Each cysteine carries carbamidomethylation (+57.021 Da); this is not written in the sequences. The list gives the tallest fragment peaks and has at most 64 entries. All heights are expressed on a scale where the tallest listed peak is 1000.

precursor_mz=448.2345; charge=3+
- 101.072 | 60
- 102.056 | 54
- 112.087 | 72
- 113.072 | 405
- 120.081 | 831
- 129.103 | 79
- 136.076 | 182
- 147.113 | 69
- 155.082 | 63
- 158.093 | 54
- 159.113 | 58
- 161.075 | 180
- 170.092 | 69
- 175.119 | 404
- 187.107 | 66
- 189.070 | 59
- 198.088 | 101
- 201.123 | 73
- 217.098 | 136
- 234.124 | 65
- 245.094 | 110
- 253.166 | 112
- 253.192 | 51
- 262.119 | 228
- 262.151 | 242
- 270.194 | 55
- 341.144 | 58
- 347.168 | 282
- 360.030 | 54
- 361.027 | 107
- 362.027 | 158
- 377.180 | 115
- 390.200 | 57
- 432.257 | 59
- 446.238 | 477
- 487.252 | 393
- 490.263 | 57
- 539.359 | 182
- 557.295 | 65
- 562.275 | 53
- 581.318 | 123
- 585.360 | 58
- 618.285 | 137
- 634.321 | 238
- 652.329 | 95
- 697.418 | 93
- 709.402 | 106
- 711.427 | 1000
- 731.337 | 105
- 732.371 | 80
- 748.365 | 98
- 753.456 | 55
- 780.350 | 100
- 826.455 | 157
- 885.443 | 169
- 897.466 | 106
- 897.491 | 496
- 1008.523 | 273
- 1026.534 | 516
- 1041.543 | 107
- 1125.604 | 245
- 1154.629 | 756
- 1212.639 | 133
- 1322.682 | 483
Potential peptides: {"GMLRPGLGDVGDR": 0.99}
Modified residues: none | Molecular formula: C55H95N19O18S | Monoisotopic mass: 1341.6823 Da | Matched intensity: 24% | Bond coverage: 7 of 12 | Protein's organism: Sordaria macrospora | Order taken from the database: G1-M2, P5-L7, G8-D9, G11-D12
Peak labels: 175.119 [y1], 347.168 [y3], 446.238 [y4], 618.285 [y6], 885.443 [y9], 1041.543 [y10], 1154.629 [y11], 189.070 [b2], 897.466 [b9], 158.093 [y1-NH3], 161.075 [a2], 112.087 [imm. R-NH3]

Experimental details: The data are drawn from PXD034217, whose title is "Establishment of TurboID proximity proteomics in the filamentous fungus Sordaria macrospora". Species: Sordaria macrospora. Conditions of this sample: material: mycelium; medium: Sordaria Westergaard's medium with 50 nM biotin and 40 mg/L arginine; time: 4 days growth; treatment: biotin boost 10 µM, 30 min; extract: biotin affinity purification (Strep-Tactin). Enzyme used for proteolysis: trypsin. Instrument: Q Exactive HF. The peak lists were processed by MaxQuant, which moves fragments of known charge to their 1+ m/z.